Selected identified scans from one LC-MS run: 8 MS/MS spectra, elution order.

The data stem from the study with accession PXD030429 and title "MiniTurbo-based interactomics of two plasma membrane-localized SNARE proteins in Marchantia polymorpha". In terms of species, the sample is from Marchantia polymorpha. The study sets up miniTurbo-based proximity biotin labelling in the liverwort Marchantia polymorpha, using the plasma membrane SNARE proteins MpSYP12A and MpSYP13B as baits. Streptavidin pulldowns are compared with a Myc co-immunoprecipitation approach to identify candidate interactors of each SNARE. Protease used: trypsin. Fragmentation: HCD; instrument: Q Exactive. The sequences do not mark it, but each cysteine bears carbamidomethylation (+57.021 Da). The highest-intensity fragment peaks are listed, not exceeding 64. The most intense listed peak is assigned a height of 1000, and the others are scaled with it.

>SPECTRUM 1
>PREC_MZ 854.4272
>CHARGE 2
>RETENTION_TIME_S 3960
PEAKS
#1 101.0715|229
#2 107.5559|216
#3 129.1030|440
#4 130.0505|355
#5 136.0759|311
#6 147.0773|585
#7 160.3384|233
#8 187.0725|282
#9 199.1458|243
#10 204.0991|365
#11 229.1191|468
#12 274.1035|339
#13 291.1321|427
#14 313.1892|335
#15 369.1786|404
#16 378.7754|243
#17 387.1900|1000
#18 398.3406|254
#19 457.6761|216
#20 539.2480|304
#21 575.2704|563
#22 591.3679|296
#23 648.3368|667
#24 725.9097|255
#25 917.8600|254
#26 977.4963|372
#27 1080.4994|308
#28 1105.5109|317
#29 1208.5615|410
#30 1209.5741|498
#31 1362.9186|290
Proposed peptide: IDSAIEESSKPFISGQ, probability 90%
Labelled peaks:
101.0715: Q immonium
130.0505: y_1-NH3
147.0773: y_1
187.0725: y_2-NH3
204.0991: y_2
229.1191: b_2
274.1035: y_3-NH3
291.1321: y_3
313.1892: SKP internal
369.1786: b_4-H2O
387.1900: b_4
648.3368: y_6

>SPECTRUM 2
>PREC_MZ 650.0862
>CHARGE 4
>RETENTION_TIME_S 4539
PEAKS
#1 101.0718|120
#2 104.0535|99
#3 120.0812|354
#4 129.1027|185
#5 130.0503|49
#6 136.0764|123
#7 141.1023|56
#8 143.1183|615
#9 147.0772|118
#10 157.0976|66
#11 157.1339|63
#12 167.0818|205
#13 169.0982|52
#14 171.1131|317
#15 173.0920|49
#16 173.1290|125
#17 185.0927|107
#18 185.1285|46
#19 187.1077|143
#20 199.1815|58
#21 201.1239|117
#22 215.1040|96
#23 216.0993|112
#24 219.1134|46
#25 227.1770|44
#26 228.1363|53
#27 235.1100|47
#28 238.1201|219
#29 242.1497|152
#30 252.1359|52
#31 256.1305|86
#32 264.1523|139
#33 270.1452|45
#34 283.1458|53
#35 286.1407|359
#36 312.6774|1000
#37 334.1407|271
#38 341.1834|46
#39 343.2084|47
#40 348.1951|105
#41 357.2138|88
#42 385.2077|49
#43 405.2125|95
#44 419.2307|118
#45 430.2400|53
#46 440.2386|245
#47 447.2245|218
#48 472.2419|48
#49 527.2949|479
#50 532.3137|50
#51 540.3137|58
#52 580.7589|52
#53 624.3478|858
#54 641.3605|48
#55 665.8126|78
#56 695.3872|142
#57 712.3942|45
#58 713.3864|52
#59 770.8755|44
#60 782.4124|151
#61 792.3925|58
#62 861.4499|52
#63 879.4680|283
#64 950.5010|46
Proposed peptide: GIDVSQFGMAATKAPTAAPSAPPSAPR picked at isotope +1, probability 90%
Labelled peaks:
101.0718: Q immonium
104.0535: M immonium
120.0812: F immonium
141.1023: AP-CO internal
143.1183: a_2
157.0976: PS-CO internal
167.0818: PS-H2O internal
169.0982: AP internal
171.1131: b_2
173.0920: AT internal
185.0927: PS internal
187.1077: VS internal
215.1040: DV internal
216.0993: SQ internal
238.1201: APS-H2O internal
252.1359: APT-H2O internal
256.1305: APS internal
264.1523: y_5++
270.1452: APT internal
286.1407: b_3
312.6774: y_6++
341.1834: APTA internal
343.2084: y_3
348.1951: y_7++
357.2138: a_4
385.2077: b_4
430.2400: y_4
440.2386: y_9++
472.2419: b_5
527.2949: y_5
624.3478: y_6
695.3872: y_7
782.4124: y_8
861.4499: y_9-H2O
879.4680: y_9
950.5010: y_10

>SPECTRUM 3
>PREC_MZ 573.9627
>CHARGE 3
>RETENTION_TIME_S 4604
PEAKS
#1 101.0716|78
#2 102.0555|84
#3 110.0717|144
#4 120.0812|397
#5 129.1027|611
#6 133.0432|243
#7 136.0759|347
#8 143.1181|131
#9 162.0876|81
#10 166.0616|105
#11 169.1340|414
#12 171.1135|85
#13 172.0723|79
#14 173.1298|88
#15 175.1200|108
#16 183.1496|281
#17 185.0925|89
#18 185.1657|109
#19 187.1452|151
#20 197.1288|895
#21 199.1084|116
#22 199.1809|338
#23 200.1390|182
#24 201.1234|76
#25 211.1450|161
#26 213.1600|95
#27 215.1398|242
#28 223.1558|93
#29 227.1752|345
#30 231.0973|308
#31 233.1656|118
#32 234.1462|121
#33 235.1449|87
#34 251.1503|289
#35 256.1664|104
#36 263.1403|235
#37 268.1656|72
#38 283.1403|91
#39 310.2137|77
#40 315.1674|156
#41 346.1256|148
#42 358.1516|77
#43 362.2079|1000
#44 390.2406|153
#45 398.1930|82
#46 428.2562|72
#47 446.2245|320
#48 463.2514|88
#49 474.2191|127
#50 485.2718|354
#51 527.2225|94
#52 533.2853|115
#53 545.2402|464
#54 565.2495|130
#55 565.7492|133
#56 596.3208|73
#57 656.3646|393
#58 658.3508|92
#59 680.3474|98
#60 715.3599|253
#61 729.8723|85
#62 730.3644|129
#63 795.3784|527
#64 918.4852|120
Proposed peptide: LHPGGAFDPLGLAKDPD, probability 99%
Labelled peaks:
110.0717: H immonium
120.0812: F immonium
223.1558: a_2
231.0973: y_2
251.1503: b_2
268.1656: PLG internal
283.1403: PGGA internal
315.1674: AKD internal
346.1256: y_3
398.1930: b_8++
463.2514: y_9++
474.2191: y_4
533.2853: b_6
658.3508: y_6
680.3474: b_7
715.3599: y_7
795.3784: b_8

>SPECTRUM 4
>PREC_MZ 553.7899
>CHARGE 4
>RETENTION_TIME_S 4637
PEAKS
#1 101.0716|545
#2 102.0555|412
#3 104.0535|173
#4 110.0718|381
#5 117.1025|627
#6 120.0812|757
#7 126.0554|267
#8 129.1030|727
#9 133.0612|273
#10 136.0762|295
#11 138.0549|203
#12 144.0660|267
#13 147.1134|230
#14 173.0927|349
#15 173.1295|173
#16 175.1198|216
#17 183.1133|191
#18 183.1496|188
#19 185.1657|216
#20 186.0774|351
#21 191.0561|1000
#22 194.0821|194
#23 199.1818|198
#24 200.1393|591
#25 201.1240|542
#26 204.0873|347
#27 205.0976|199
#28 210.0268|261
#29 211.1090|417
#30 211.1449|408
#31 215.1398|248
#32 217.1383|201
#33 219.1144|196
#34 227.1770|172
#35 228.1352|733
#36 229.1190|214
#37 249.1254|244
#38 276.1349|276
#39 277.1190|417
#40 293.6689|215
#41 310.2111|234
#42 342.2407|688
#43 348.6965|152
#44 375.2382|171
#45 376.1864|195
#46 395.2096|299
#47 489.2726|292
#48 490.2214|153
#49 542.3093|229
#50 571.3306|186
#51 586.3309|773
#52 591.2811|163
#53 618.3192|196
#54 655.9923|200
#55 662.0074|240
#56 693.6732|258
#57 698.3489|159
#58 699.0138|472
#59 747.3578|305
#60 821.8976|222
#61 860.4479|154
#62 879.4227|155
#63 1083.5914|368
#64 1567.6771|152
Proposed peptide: VQNLLNHMLSAELEKNKDN picked at isotope +2, probability 90%
Labelled peaks:
101.0716: Q immonium
102.0555: E immonium
104.0535: M immonium
110.0718: H immonium
133.0612: y_1
200.1393: a_2
211.1090: b_2-NH3
228.1352: b_2
376.1864: y_3
490.2214: y_4
618.3192: y_5
747.3578: y_6
821.8976: y_14++
860.4479: y_7

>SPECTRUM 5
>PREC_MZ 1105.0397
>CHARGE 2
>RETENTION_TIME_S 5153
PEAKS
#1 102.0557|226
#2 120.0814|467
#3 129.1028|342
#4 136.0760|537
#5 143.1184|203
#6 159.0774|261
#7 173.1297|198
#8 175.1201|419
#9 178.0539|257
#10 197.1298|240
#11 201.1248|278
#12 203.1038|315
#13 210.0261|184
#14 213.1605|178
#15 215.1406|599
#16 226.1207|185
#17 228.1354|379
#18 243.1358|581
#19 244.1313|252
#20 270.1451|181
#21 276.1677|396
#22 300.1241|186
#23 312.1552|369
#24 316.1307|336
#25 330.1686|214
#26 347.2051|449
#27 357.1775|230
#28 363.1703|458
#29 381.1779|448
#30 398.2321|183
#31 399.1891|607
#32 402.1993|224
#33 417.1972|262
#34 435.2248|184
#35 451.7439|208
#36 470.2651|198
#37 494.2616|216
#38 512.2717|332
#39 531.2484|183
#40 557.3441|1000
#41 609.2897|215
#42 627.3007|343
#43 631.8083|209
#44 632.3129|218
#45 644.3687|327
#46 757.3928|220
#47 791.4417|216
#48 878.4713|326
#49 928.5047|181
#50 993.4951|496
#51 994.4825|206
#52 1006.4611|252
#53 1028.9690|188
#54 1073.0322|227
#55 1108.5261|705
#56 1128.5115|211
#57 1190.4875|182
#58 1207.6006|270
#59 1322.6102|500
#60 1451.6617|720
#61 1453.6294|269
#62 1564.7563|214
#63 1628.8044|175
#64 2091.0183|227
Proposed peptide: EISSLNIEDVDDSFSPIATR picked at isotope +1, probability 99%
Labelled peaks:
102.0557: a_1
120.0814: F immonium
173.1297: IS-CO internal
175.1201: y_1
201.1248: IS internal
215.1406: a_2
228.1354: LN internal
243.1358: b_2
276.1677: y_2
312.1552: b_3-H2O
330.1686: b_3
347.2051: y_3
357.1775: NIE internal
399.1891: b_4-H2O
402.1993: SSLN internal
417.1972: b_4
470.2651: LNIE internal
512.2717: b_5-H2O
557.3441: y_5
627.3007: b_6-NH3
644.3687: y_6
791.4417: y_7
878.4713: y_8
993.4951: y_9
1108.5261: y_10
1207.6006: y_11
1322.6102: y_12
1451.6617: y_13
1564.7563: y_14

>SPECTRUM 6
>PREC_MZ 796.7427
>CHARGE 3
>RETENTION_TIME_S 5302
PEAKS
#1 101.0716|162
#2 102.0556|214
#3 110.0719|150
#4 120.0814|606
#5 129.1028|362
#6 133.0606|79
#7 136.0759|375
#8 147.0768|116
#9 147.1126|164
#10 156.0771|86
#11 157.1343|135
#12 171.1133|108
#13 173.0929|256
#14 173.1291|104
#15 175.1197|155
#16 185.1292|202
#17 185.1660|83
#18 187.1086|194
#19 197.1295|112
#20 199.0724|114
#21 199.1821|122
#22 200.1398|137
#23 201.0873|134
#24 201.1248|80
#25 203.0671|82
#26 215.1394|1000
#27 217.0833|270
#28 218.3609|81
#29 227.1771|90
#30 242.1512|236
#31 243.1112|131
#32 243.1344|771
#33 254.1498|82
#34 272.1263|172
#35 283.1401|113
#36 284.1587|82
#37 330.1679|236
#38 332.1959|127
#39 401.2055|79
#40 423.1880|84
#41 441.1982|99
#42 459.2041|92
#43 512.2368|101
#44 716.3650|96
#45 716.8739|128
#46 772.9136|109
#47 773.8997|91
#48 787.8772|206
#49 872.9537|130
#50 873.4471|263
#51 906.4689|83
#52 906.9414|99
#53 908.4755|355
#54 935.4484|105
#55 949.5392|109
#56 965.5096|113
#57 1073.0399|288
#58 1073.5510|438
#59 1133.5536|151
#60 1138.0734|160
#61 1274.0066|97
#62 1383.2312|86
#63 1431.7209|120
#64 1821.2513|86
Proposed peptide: IESELAEALANLEEQKEETLK picked at isotope +1, probability 90%
Labelled peaks:
101.0716: Q immonium
102.0556: E immonium
129.1028: y_1-H2O
147.1126: y_1
215.1394: a_2
243.1344: b_2
272.1263: AEA internal
330.1679: b_3
401.2055: SELA internal
441.1982: b_4-H2O
459.2041: b_4
716.3650: y_12++
772.9136: y_13++
872.9537: y_15++
908.4755: y_16++
1073.0399: y_19++
1073.5510: y_19++ iso1
1133.5536: y_9
1431.7209: y_12

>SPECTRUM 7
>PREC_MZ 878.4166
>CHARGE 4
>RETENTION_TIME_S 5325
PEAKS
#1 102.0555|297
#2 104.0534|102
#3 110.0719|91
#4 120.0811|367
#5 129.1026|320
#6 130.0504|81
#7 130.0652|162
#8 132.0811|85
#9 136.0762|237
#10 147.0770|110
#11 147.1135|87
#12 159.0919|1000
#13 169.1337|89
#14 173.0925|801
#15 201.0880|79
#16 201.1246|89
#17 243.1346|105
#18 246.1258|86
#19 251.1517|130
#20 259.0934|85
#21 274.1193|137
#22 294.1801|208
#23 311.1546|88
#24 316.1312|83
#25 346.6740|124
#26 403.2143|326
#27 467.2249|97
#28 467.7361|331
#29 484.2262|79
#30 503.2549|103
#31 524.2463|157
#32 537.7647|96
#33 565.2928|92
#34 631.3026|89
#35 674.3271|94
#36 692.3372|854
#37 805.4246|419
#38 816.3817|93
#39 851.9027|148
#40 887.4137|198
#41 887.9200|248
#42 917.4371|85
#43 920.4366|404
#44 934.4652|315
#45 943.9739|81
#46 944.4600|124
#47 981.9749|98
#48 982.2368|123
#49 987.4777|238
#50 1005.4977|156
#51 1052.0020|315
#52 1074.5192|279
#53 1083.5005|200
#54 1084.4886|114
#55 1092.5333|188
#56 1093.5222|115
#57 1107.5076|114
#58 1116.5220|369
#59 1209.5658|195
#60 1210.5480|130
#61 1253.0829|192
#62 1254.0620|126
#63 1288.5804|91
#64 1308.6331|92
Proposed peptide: HLTDGPALEASWEESLAAYEQKYPEEAAEFK picked at isotope +1, probability 99%
Labelled peaks:
102.0555: E immonium
110.0719: H immonium
120.0811: F immonium
129.1026: y_1-H2O
136.0762: Y immonium
147.1135: y_1
159.0919: W immonium
173.0925: EA-CO internal
201.0880: EA internal
201.1246: SL internal
243.1346: LE internal
246.1258: SW-CO internal
251.1517: b_2
259.0934: EE internal
274.1193: SW internal
294.1801: y_2
311.1546: b_6++
316.1312: WE internal
346.6740: b_7++
403.2143: b_8++
467.2249: b_4
467.7361: b_9++
503.2549: b_10++
524.2463: b_5
537.7647: b_11-H2O++
565.2928: y_5
674.3271: b_7-H2O
692.3372: b_7
805.4246: b_8
816.3817: y_13++
851.9027: y_14++
887.4137: y_15++
887.9200: y_15++ iso1
920.4366: y_8
934.4652: b_9
943.9739: y_16++
987.4777: y_17++
1005.4977: b_10
1052.0020: y_18++
1074.5192: b_11-H2O
1083.5005: y_9
1092.5333: b_11
1107.5076: y_19-H2O++
1116.5220: y_19++
1209.5658: y_20++
1253.0829: y_21++
1288.5804: y_22++

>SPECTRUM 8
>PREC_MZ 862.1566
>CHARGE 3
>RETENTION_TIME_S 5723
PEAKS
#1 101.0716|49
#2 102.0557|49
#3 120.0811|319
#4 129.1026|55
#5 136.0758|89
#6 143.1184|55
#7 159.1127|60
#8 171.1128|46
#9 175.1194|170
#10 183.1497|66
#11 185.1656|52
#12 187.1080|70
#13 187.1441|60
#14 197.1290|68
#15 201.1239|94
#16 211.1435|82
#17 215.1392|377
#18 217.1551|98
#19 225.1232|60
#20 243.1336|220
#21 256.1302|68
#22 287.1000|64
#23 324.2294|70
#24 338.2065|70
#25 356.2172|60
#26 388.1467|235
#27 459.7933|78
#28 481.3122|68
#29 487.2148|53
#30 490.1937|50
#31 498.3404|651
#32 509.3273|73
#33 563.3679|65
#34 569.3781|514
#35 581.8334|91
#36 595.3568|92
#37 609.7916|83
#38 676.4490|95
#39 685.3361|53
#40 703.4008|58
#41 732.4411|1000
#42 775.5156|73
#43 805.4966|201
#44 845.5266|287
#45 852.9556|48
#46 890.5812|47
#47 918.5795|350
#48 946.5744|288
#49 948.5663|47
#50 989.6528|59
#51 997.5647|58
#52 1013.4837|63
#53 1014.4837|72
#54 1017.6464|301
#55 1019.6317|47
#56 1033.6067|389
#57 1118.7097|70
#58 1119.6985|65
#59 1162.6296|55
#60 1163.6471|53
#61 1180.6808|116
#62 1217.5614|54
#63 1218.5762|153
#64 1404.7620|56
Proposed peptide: EIPRVPIIVTGNDFSTLYAPLIR, probability 99%
Labelled peaks:
102.0557: a_1
120.0811: F immonium
136.0758: Y immonium
175.1194: y_1
183.1497: IP-CO internal
197.1290: VP internal
201.1239: VT internal
211.1435: IP internal
215.1392: a_2
225.1232: b_2-H2O
243.1336: b_2
287.1000: GND internal
324.2294: PII internal
388.1467: TGND internal
459.7933: b_8++
481.3122: y_4-NH3
498.3404: y_4
509.3273: b_9++
563.3679: PRVPI internal
569.3781: y_5
581.8334: y_10-H2O++
595.3568: b_5
676.4490: PRVPII internal
732.4411: y_6
805.4966: b_7
845.5266: y_7
890.5812: a_8
918.5795: b_8
946.5744: y_8
989.6528: a_9
1017.6464: b_9
1033.6067: y_9
1163.6471: y_10-NH3
1180.6808: y_10